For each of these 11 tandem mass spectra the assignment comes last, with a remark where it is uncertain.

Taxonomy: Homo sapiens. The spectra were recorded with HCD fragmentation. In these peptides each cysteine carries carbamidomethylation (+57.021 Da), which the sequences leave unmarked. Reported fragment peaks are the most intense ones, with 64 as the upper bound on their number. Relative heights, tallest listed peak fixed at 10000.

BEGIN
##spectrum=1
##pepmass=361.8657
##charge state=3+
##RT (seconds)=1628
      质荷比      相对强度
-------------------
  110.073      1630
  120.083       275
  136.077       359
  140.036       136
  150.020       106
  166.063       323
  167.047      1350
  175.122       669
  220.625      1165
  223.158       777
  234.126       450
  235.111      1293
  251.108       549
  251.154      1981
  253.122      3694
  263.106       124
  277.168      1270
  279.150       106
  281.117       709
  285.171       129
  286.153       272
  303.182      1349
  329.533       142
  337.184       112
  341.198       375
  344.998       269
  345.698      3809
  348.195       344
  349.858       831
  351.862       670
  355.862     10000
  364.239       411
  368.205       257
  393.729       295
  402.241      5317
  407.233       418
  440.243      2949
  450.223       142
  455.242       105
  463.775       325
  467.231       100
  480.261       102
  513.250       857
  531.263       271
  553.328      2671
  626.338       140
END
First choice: [Acetyl]-THLHIHQR - 0.99
Ion assignments: 175.122 is y1; 303.182 is y2; 440.243 is y3; 220.625 is y3^2; 553.328 is y4; 277.168 is y4^2; 345.698 is y5^2; 402.241 is y6^2; 455.242 is b7^2; 285.171 is y2-18; 286.153 is y2-17; 337.184 is y5-17^2; 393.729 is y6-17^2; 355.862 is precursor-18^3; 223.158 is internal-HL-28; 251.154 is internal-HL; 364.239 is internal-LHI; 110.073 is immonium H

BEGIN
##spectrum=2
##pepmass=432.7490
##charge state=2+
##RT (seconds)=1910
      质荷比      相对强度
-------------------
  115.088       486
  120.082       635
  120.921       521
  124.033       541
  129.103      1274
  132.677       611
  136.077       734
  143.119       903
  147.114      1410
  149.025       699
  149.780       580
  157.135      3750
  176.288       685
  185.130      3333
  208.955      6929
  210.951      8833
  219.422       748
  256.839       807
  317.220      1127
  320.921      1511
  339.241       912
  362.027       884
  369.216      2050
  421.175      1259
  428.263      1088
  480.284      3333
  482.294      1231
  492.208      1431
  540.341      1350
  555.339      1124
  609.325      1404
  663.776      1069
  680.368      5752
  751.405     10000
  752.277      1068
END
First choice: IAAEYGIK - 0.99
Ion assignments: 147.114 is y1; 317.220 is y3; 480.284 is y4; 609.325 is y5; 680.368 is y6; 751.405 is y7; 185.130 is b2; 129.103 is y1-18; 157.135 is a2; 421.175 is internal-AEYG; 136.077 is immonium Y

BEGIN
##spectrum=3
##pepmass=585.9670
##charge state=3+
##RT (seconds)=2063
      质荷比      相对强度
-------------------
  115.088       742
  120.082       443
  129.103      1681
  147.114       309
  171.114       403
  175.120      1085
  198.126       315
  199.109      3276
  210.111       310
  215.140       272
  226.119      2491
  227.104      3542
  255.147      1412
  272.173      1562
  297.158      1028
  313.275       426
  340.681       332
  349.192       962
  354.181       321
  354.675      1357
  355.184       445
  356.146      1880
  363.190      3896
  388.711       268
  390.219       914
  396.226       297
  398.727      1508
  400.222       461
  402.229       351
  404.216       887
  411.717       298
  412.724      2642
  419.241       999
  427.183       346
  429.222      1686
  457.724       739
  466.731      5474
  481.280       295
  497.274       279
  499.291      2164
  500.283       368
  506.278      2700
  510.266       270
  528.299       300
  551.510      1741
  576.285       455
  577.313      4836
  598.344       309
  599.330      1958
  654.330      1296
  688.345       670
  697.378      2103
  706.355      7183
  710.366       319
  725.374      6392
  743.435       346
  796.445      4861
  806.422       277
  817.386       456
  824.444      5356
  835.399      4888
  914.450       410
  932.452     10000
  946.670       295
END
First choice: GSQRPQAVPEEASFPR - 0.99
Ion assignments: 175.120 is y1; 272.173 is y2; 419.241 is y3; 506.278 is y4; 577.313 is y5; 706.355 is y6; 835.399 is y7; 932.452 is y8; 466.731 is y8^2; 806.422 is y14^2; 429.222 is b4; 654.330 is b6; 725.374 is b7; 363.190 is b7^2; 824.444 is b8; 412.724 is b8^2; 255.147 is y2-17; 688.345 is y6-18; 817.386 is y7-18; 914.450 is y8-18; 457.724 is y8-18^2; 354.181 is b7-18^2; 354.675 is b7-17^2; 404.216 is b8-17^2; 697.378 is a7; 796.445 is a8; 171.114 is internal-AV; 198.126 is internal-PQ-28; 199.109 is internal-PE-28; 226.119 is internal-PQ; 227.104 is internal-PE; 297.158 is internal-PQA; 356.146 is internal-PEE; 396.226 is internal-PQAV; 427.183 is internal-PEEA; 120.082 is immonium F

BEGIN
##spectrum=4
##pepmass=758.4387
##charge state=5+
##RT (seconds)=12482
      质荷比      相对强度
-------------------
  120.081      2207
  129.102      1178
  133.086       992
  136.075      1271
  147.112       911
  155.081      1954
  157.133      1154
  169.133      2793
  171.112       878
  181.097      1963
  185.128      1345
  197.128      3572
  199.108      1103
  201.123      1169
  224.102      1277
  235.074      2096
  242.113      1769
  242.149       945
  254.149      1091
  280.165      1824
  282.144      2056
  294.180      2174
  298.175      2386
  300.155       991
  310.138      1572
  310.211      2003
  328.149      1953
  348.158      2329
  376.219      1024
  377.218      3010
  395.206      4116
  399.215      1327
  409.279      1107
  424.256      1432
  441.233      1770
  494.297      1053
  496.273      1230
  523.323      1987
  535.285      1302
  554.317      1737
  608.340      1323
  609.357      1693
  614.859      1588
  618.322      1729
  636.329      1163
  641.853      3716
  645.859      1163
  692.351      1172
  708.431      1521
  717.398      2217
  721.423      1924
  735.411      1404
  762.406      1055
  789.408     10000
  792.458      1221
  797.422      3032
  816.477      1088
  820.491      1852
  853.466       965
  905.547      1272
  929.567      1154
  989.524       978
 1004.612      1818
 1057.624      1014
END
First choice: LAPVTPGVGLVPTEILPTTPVIVPGSPPVTVPGSTATQK - 0.90
Ion assignments: 147.112 is y1; 376.219 is y3; 692.351 is y7; 789.408 is y8; 395.206 is y8^2; 989.524 is y10; 641.853 is y13^2; 762.406 is y16^2; 185.128 is b2; 792.458 is b9; 905.547 is b10; 1004.612 is b11; 129.102 is y1-18; 157.133 is a2; 224.102 is internal-PGS-18; 242.113 is internal-PGS; 254.149 is internal-PGV; 280.165 is internal-PVT-18; 282.144 is internal-SPP; 294.180 is internal-PPV; 298.175 is internal-PVT; 300.155 is internal-PTT; 310.138 is internal-PTE-18; 310.211 is internal-LVP; 328.149 is internal-PTE; 409.279 is internal-PVIV; 424.256 is internal-PGVGL; 441.233 is internal-PTEI; 494.297 is internal-PPVTV; 496.273 is internal-PTTPV; 523.323 is internal-PGVGLV; 535.285 is internal-PGSPPV; 554.317 is internal-PTEIL; 609.357 is internal-PTTPVI

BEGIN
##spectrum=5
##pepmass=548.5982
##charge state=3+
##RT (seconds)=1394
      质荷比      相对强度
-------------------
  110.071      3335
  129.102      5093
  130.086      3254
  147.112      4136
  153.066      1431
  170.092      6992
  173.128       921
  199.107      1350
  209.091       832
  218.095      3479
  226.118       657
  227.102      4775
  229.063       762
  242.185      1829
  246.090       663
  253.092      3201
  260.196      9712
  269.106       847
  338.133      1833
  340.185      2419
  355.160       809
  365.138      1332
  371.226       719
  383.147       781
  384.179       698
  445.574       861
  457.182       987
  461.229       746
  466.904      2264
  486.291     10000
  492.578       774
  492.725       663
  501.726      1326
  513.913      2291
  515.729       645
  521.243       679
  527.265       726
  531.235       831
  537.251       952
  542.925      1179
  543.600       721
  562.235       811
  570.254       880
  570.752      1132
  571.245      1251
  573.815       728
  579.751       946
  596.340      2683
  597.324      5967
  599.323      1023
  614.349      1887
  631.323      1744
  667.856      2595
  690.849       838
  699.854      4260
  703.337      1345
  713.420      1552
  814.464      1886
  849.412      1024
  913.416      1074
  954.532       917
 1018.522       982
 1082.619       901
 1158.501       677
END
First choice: NMHDKGM[Oxidation]TVQPELK - 0.99
Ion assignments: 147.112 is y1; 260.196 is y2; 486.291 is y4; 614.349 is y5; 713.420 is y6; 814.464 is y7; 1018.522 is y9; 573.815 is y10^2; 631.323 is y11^2; 699.854 is y12^2; 466.904 is y12^3; 246.090 is b2; 383.147 is b3; 515.729 is b9^2; 1158.501 is b10; 579.751 is b10^2; 129.102 is y1-18; 130.086 is y1-17; 242.185 is y2-18; 371.226 is y3-18; 596.340 is y5-18; 597.324 is y5-17; 1082.619 is y10-64; 599.323 is y11-64^2; 667.856 is y12-64^2; 690.849 is y12-18^2; 229.063 is b2-17; 365.138 is b3-18; 457.182 is b8-18^2; 570.752 is b10-18^2; 571.245 is b10-17^2; 218.095 is a2; 527.265 is precursor-64^3; 542.925 is precursor-17^3; 199.107 is internal-PE-28; 209.091 is internal-PE-18; 226.118 is internal-QP; 227.102 is internal-PE; 253.092 is internal-HD; 269.106 is internal-MH; 340.185 is internal-PEL; 355.160 is internal-QPE; 110.071 is immonium H

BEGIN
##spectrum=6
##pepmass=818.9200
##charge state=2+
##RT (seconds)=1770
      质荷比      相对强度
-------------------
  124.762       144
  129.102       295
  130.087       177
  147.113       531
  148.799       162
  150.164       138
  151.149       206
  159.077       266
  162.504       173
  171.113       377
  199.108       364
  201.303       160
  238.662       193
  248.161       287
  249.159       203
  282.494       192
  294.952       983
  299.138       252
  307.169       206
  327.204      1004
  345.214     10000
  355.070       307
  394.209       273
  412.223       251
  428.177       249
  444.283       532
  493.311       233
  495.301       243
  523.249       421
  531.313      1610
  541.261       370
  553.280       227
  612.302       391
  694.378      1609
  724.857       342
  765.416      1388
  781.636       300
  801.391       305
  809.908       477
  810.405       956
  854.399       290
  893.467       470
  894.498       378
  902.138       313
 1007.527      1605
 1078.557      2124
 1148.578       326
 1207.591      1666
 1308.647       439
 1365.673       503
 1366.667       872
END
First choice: LGTGTEANQAYSVPTK - 0.99
Ion assignments: 147.113 is y1; 248.161 is y2; 345.214 is y3; 444.283 is y4; 531.313 is y5; 694.378 is y6; 765.416 is y7; 893.467 is y8; 1007.527 is y9; 1078.557 is y10; 1207.591 is y11; 1308.647 is y12; 1365.673 is y13; 171.113 is b2; 129.102 is y1-18; 130.087 is y1-17; 327.204 is y3-18; 724.857 is y14-18^2; 412.223 is b5-18; 541.261 is b6-18; 612.302 is b7-18; 854.399 is b9-18; 809.908 is precursor-18^2; 810.405 is precursor-17^2; 159.077 is internal-GT; 199.108 is internal-PT

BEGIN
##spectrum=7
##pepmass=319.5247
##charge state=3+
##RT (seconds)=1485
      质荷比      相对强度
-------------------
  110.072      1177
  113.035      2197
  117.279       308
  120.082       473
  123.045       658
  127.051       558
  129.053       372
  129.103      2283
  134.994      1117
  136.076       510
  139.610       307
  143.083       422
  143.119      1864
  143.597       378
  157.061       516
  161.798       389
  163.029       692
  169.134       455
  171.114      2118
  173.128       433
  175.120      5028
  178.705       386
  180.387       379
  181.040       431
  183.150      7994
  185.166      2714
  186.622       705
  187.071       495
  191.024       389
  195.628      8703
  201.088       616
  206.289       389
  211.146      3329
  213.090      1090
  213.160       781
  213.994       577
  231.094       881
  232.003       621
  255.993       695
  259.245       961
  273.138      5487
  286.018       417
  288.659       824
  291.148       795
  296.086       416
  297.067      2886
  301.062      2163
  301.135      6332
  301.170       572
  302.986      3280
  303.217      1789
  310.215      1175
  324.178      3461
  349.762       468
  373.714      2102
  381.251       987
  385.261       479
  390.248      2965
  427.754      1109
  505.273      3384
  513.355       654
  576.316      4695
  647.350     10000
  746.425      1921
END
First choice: PIVAADSKR - 0.99
Ion assignments: 175.120 is y1; 303.217 is y2; 390.248 is y3; 195.628 is y3^2; 505.273 is y4; 576.316 is y5; 288.659 is y5^2; 647.350 is y6; 324.178 is y6^2; 746.425 is y7; 373.714 is y7^2; 211.146 is b2; 310.215 is b3; 381.251 is b4; 143.597 is y2-17^2; 186.622 is y3-18^2; 183.150 is a2; 143.083 is internal-AA; 143.119 is internal-VA-28; 171.114 is internal-VA; 185.166 is internal-IV-28; 187.071 is internal-AD; 213.160 is internal-IV

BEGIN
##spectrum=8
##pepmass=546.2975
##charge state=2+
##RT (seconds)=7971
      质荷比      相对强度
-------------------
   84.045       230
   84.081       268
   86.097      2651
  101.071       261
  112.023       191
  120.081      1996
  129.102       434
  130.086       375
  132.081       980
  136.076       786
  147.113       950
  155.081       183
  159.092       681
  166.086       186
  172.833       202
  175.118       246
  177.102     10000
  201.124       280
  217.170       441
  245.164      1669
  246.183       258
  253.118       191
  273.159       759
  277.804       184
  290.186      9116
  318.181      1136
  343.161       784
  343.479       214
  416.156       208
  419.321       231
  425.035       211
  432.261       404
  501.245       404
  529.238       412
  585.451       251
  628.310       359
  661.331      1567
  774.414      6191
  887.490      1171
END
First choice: FGILNN[Deamidated]WVK - 0.60; alternatively FGILN[Deamidated]NWVK - 0.40
The peaks do not settle the modification site.
Ion assignments (best match): 147.113 is y1; 246.183 is y2; 432.261 is y3; 661.331 is y5; 774.414 is y6; 318.181 is b3; 129.102 is y1-18; 130.086 is y1-17; 177.102 is a2; 290.186 is a3; 343.161 is internal-LNN[Deamidated]; 416.156 is internal-NN[Deamidated]W; 529.238 is internal-LNN[Deamidated]W; 84.081 is immonium K-17; 86.097 is immonium L/I; 120.081 is immonium F; 159.092 is immonium W

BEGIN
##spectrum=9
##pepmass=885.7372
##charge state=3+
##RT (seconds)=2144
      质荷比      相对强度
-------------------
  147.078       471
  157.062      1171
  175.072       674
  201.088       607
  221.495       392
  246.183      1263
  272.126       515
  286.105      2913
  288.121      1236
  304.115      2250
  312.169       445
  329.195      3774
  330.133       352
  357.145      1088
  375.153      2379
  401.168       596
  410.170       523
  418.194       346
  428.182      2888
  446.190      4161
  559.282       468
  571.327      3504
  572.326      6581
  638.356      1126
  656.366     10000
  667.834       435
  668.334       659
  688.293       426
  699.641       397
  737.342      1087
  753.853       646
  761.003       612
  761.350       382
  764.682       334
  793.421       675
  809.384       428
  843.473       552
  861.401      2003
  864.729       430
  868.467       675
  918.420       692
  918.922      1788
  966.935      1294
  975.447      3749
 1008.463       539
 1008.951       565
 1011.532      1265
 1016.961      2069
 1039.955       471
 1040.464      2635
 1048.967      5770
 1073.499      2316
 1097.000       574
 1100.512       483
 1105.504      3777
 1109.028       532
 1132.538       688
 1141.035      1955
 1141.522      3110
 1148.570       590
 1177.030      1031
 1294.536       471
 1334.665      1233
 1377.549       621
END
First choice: SSEAAIM[Oxidation]NNSQGDGEHFAHPPSEVK - 0.99
Ion assignments: 246.183 is y2; 656.366 is y6; 793.421 is y7; 1011.532 is y9; 1334.665 is y12; 667.834 is y12^2; 753.853 is y14^2; 861.401 is y16^2; 918.420 is y17^2; 975.447 is y18^2; 1048.967 is y19^2; 1105.504 is y20^2; 1141.035 is y21^2; 175.072 is b2; 304.115 is b3; 375.153 is b4; 446.190 is b5; 559.282 is b6; 638.356 is y6-18; 809.384 is y15-17^2; 966.935 is y18-17^2; 1016.961 is y19-64^2; 1040.464 is y19-17^2; 1097.000 is y20-17^2; 1109.028 is y21-64^2; 157.062 is b2-18; 286.105 is b3-18; 357.145 is b4-18; 428.182 is b5-18; 688.293 is b7-18; 1039.955 is b20-18^2; 147.078 is a2; 418.194 is a5; 201.088 is internal-EA; 272.126 is internal-EAA; 288.121 is internal-SEA; 668.334 is y12^2 isotope

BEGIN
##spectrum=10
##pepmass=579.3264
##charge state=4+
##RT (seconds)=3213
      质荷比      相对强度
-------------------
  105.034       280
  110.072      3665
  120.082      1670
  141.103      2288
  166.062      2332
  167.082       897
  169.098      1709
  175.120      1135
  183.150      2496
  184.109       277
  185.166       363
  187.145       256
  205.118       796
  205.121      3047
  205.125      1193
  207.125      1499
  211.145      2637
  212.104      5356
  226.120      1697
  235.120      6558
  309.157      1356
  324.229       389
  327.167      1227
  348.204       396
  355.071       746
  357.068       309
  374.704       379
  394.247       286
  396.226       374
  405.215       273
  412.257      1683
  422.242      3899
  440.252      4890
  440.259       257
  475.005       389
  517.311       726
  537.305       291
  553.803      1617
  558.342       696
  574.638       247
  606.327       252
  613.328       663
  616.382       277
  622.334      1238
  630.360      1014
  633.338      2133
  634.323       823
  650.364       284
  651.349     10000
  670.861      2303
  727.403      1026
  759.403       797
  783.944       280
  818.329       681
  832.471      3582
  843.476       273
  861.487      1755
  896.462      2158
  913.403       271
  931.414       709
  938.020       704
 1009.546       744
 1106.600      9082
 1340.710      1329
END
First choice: PAGTLPNPLLPHPLHENEVLR - 0.99
Ion assignments: 175.120 is y1; 630.360 is y5; 759.403 is y6; 896.462 is y7; 1009.546 is y8; 1106.600 is y9; 553.803 is y9^2; 622.334 is y10^2; 1340.710 is y11; 670.861 is y11^2; 727.403 is y12^2; 783.944 is y13^2; 832.471 is y14^2; 938.020 is y16^2; 169.098 is b2; 226.120 is b3; 327.167 is b4; 440.252 is b5; 537.305 is b6; 651.349 is b7; 861.487 is b9; 613.328 is y5-17; 309.157 is b4-18; 422.242 is b5-18; 633.338 is b7-18; 634.323 is b7-17; 843.476 is b9-18; 141.103 is a2; 412.257 is a5; 183.150 is internal-LP-28; 184.109 is internal-PN-28; 207.125 is internal-PH-28; 211.145 is internal-LP; 212.104 is internal-PN; 235.120 is internal-PH; 324.229 is internal-PLL; 348.204 is internal-LPH; 558.342 is internal-PLLPH; 110.072 is immonium H

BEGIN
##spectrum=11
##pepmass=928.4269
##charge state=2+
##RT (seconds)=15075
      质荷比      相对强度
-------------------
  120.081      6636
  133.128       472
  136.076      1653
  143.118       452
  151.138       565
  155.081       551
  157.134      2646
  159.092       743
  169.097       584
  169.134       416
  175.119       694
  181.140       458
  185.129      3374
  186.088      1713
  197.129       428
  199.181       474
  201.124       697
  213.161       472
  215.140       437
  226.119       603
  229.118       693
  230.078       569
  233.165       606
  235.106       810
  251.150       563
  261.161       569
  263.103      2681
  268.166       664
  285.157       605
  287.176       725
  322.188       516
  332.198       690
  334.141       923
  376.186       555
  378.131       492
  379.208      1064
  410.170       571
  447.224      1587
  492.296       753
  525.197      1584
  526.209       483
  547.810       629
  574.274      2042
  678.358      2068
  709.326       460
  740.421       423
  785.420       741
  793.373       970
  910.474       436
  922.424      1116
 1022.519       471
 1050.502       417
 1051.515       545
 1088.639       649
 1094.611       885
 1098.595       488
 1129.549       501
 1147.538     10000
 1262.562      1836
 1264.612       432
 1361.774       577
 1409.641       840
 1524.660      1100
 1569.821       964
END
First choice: ALFDFDPQEDGELGFR - 0.90
Ion assignments: 175.119 is y1; 322.188 is y2; 379.208 is y3; 492.296 is y4; 678.358 is y6; 793.373 is y7; 922.424 is y8; 1050.502 is y9; 1147.538 is y10; 574.274 is y10^2; 1262.562 is y11; 1409.641 is y12; 1524.660 is y13; 185.129 is b2; 332.198 is b3; 447.224 is b4; 709.326 is b6; 1129.549 is y10-18; 157.134 is a2; 226.119 is internal-PQ; 233.165 is internal-LF-28; 235.106 is internal-FD-28; 261.161 is internal-LF; 263.103 is internal-FD; 376.186 is internal-LFD; 378.131 is internal-DFD; 410.170 is internal-FDF; 525.197 is internal-FDFD; 120.081 is immonium F